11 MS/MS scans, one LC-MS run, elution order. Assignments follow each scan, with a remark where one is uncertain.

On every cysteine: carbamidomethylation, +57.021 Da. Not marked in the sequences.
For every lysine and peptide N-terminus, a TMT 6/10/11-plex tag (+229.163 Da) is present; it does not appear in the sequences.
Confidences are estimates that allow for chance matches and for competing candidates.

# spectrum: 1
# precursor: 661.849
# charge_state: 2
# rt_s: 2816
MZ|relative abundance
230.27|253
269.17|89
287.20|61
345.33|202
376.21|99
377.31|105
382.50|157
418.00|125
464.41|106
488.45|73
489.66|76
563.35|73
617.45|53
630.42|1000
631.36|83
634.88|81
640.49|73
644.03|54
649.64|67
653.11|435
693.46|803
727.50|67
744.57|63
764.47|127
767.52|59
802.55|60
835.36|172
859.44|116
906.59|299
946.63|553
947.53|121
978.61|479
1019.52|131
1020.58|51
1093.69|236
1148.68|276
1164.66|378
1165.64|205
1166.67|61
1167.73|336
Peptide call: FSGGDAAALER
Match confidence: 0.99
Calculated monoisotopic mass: 1321.6829 Da
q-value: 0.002
Peptide ends: one end was not made by the enzyme
Peak assignments:
y4	488.45
y6	630.42
y8	802.55
y9	859.44
y10	946.63
b1	377.31
b2	464.41
b5	693.46
b6	764.47
b7	835.36
b8	906.59
b9	1019.52
b10	1148.68
y2-NH3	287.20
y7-H2O	727.50
precursor-H2O 2+	653.11
y6 13C	631.36
y10 13C	947.53
b9 13C	1020.58

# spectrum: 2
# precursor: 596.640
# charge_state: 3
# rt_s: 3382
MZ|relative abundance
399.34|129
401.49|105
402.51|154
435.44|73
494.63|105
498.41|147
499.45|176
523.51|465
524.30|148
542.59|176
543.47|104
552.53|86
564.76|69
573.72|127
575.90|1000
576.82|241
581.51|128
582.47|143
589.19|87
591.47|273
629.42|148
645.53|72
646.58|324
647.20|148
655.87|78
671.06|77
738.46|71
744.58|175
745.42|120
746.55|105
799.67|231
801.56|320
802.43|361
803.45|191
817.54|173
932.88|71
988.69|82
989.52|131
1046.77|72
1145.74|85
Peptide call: LAQSN[+0.9840]GWGVM[+15.9949]VSHR
Match confidence: 0.25
Peak assignments:
y3	399.34
y4	498.41
y5	645.53
y7 2+	401.49
b3	542.59
b4	629.42
b7 2+ or y8 2+	494.63
b5 or y6	744.58
y7 or b6	801.56

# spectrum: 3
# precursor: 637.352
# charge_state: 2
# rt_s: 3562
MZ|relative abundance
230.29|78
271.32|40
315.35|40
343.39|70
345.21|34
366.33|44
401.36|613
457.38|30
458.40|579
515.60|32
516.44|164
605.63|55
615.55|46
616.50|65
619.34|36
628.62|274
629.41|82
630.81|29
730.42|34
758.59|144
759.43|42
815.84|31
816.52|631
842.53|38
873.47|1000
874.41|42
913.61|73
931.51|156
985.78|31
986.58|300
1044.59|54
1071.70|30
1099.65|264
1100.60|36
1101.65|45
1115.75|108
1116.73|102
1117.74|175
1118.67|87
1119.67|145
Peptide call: LDGNQ[+0.9840]DLIR
Match confidence: 0.95
Calculated monoisotopic mass: 1272.6877 Da
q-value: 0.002
Peak assignments:
y3	401.36
y4	516.44
y7	816.52
y8	931.51
b1	343.39
b2	458.40
b5	758.59
b6	873.47
b7	986.58
b8	1099.65
y2-NH3	271.32
y8-H2O	913.61
y8-H2O 2+	457.38
a1	315.35
a5	730.42
a8	1071.70
precursor-H2O 2+	628.62
b6 13C	874.41
b8 13C	1100.60

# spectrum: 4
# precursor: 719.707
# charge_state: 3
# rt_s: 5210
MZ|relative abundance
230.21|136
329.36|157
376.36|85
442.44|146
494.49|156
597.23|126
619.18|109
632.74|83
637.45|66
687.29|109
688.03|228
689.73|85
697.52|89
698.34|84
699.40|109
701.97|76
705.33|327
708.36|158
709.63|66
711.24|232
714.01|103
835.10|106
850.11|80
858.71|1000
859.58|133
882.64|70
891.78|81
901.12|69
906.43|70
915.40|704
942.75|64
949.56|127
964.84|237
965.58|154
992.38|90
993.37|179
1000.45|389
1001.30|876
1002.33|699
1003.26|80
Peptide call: VLPMNTGVEAGETACK with a sodium ion in place of a proton (+21.982 Da) (unlocalised)
Match confidence: 0.40
Peak assignments:
y1	376.36
y4	708.36
y7	965.58
y11 2+	687.29
y14 2+	858.71
y15 2+	915.40
b1	329.36
b2	442.44
b7	942.75
b9 2+	597.23
b10 2+	632.74
b15 2+	891.78
b15-H2O 2+	882.64
precursor-H2O 3+	714.01

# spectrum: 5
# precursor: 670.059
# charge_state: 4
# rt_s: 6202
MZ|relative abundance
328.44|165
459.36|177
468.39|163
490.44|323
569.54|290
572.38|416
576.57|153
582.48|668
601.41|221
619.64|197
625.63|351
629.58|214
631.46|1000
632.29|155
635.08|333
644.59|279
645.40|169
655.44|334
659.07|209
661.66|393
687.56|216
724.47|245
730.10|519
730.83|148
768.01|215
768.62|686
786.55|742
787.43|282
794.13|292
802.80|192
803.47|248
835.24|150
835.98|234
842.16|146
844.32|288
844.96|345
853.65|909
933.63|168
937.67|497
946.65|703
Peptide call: DNLTLWTSDMQGDGEEQNK, carrying a calcium ion in place of two protons (+37.947 Da) at an undetermined site
Match confidence: 0.40
Peak assignments:
y2	490.44
y12 2+	802.80
y13 2+	853.65
y14 2+	946.65
b2	459.36
b3	572.38
b5	786.55
b11 2+	768.01
y3-NH3	601.41
b4-H2O	655.44
b9-H2O 2+	629.58
b5 13C	787.43

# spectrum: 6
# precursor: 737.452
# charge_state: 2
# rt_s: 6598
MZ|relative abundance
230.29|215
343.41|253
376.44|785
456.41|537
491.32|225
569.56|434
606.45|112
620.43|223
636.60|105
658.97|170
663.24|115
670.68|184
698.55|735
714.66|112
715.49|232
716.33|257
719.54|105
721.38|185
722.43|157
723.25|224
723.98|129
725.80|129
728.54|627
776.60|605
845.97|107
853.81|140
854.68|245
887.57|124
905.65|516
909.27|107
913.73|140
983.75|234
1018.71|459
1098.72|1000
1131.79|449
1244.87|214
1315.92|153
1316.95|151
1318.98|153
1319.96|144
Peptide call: LLLEGVEN[+0.9840]K
Match confidence: 0.99
Calculated monoisotopic mass: 1472.8856 Da
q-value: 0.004
Peak assignments:
y1	376.44
y2	491.32
y3	620.43
y4	719.54
y5	776.60
y6	905.65
y7	1018.71
y8	1131.79
b1	343.41
b2	456.41
b3	569.56
b4	698.55
b6	854.68
b7	983.75
b8	1098.72
y6-H2O	887.57
precursor-H2O 2+	728.54

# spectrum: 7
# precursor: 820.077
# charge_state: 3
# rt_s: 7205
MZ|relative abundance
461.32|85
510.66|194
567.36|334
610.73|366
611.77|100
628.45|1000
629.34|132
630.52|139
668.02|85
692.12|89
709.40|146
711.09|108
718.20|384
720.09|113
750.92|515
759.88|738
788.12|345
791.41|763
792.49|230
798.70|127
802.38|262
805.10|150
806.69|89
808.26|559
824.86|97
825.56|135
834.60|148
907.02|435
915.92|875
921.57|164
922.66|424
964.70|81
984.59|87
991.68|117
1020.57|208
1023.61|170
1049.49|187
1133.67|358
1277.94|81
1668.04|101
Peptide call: DLYANN[+0.9840]VLSGGTTMYPGIADR
Match confidence: 0.60
Could also be: DLYAN[+0.9840]NVLSGGTTMYPGIADR - 0.35
Peak assignments, taking the likeliest candidate:
y6	628.45
y7	791.41
y8	922.66
y9	1023.61
y14 2+	720.09
b6	921.57
b6 2+	461.32
b7	1020.57
b8	1133.67
b8 2+	567.36
b11 2+	668.02
b12 2+	718.20
b14	1668.04
b14 2+	834.60
b15 2+	915.92
b16 2+	964.70
b18 2+	1049.49
y14-H2O 2+	711.09
b10-H2O 2+	630.52
b12-H2O 2+	709.40
b14-H2O 2+	825.56
b15-H2O 2+	907.02
y6 13C	629.34
y7 13C	792.49

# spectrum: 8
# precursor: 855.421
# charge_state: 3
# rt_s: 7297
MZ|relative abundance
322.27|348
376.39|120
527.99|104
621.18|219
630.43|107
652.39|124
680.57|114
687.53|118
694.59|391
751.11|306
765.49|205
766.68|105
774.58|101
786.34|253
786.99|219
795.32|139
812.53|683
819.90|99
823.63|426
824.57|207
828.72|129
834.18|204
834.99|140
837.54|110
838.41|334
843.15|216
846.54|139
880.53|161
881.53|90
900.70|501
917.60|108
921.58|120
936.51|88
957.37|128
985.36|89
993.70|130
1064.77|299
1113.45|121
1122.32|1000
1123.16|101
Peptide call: STPDGTEHGEFLALDLGGTN[+0.9840]FR
Match confidence: 0.98
Calculated monoisotopic mass: 2563.2394 Da
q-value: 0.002
Peak assignments:
y2	322.27
y6	652.39
y7	765.49
y8	880.53
y9	993.70
b4	630.43
b5	687.53
b7	917.60
b8 2+	527.99
b11 2+	694.59
b12 2+	751.11
b13 2+	786.34
b14 2+	843.15
b15 2+	900.70
b16 2+	957.37
b20 2+	1122.32
b14-H2O 2+	834.18
b19 2+ or y10	1064.77
y7 13C	766.68
y8 13C	881.53

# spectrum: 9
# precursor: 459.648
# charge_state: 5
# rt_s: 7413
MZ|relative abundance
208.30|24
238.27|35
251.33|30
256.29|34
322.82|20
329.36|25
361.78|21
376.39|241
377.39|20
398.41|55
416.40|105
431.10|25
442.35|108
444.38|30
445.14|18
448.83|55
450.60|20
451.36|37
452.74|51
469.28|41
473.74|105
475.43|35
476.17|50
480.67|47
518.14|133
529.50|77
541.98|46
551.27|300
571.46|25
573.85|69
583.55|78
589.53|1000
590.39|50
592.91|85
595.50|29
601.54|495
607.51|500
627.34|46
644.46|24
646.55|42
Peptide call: VSLDVNHFAPEELTVK with a calcium ion in place of two protons (+37.947 Da) (unlocalised)
Match confidence: 0.90
Peak assignments:
y1	376.39
y2	475.43
y11 3+	518.14
y12 3+	551.27
y13 3+	589.53
b1	329.36
b2	416.40
b3	529.50
b4	644.46
b8 2+	571.46
y1 13C	377.39

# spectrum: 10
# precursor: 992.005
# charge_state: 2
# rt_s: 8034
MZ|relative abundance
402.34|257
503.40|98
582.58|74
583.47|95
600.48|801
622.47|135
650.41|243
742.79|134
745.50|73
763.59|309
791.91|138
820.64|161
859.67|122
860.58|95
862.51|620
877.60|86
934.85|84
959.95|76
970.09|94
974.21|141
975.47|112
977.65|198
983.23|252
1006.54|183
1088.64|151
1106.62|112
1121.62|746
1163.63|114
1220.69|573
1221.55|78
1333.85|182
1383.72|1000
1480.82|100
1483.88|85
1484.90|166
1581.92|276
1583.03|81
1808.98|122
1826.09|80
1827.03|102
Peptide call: GDTFLGGEDFDQALLR
Match confidence: 0.99
Calculated monoisotopic mass: 1981.9948 Da
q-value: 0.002
Peptide ends: one end was not made by the enzyme
Peak assignments:
y5	600.48
y7	862.51
y8	977.65
y9	1106.62
y10	1163.63
y11	1220.69
y12	1333.85
y13	1480.82
y14	1581.92
b2	402.34
b3	503.40
b4	650.41
b5	763.59
b6	820.64
b7	877.60
b8	1006.54
b9	1121.62
b11	1383.72
b15	1808.98
y5-NH3	583.47
y9-H2O	1088.64
b5-H2O	745.50
b7-H2O	859.67
a4	622.47
precursor-H2O 2+	983.23
y11 13C	1221.55
y14 13C	1583.03

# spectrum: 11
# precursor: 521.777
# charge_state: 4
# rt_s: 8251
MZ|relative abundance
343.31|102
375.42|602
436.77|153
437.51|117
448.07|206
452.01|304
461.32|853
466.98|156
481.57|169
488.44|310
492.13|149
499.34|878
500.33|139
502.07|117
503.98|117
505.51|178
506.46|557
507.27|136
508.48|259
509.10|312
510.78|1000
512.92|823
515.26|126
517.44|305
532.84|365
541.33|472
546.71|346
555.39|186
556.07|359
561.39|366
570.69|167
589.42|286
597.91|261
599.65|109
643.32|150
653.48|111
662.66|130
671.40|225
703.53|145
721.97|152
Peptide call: LPTTTFIGGPENTLSLR, carrying a calcium ion in place of two protons (+37.947 Da) at an undetermined site
Match confidence: 0.90
Peak assignments:
y3	375.42
y4	488.44
y5	589.42
y6	703.53
y9 2+	512.92
y11 2+	597.91
y12 2+	671.40
y13 2+	721.97
b1	343.31
b3 or y10 2+	541.33
precursor-H2O 4+	517.44

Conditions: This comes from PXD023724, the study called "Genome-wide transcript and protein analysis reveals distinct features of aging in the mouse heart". Organism: Mus musculus. Conditions of this sample: strain: Diversity Outbred; material: heart; mixed in run: 10 mice of ages 6, 12 and 18 months, both sexes. The enzyme used for digestion was trypsin. How were the spectra acquired? On Orbitrap Fusion, using CID. Fragment m/z values are accurate only to about 0.5.